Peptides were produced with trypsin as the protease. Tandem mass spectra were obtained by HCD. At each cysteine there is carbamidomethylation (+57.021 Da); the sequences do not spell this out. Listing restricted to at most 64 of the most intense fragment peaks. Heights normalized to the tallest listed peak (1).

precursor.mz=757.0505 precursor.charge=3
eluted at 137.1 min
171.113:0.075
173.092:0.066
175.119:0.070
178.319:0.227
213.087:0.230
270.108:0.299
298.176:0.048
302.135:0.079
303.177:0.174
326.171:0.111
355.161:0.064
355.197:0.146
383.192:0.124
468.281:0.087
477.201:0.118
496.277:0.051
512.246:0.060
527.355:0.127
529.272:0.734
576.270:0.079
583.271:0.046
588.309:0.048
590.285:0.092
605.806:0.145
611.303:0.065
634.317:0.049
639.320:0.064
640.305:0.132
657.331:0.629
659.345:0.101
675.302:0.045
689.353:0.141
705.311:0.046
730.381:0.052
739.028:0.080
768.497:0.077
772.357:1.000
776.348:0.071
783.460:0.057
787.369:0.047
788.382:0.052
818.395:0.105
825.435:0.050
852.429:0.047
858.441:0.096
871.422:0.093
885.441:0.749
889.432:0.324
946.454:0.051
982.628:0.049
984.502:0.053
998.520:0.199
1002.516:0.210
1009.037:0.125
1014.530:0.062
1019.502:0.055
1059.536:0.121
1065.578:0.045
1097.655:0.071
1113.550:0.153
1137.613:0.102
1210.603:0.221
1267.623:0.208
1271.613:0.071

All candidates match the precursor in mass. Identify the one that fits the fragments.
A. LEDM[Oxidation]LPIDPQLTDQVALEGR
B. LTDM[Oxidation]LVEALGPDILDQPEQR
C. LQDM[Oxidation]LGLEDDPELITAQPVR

Chosen: B (LTDM[Oxidation]LVEALGPDILDQPEQR). Matched b and y fragment ions: 1 for A, 20 for B and 1 for C.

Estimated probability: 0.99
Annotated peaks: int LG = 171.113, y1 = 175.119, int PD = 213.087, int GPD = 270.108, y2 = 303.177, int PDI = 326.171, int QPE = 355.161, int LGPD = 383.192, b4 = 477.201, y4-NH3 = 512.246, y4 = 529.272, b5 = 590.285, y10++ = 605.806, y11++ = 634.317, y5-H2O = 639.320, y5-NH3 = 640.305, y5 = 657.331, b6 = 689.353, y6 = 772.357, b7 = 818.395, b8-CH4SO = 825.435, b8-H2O = 871.422, y7 = 885.441, b8 = 889.432, b9-H2O = 984.502, y8 = 998.520, b9 = 1002.516, b10 = 1059.536, y9 = 1113.550, y10 = 1210.603, y11 = 1267.623, b12 = 1271.613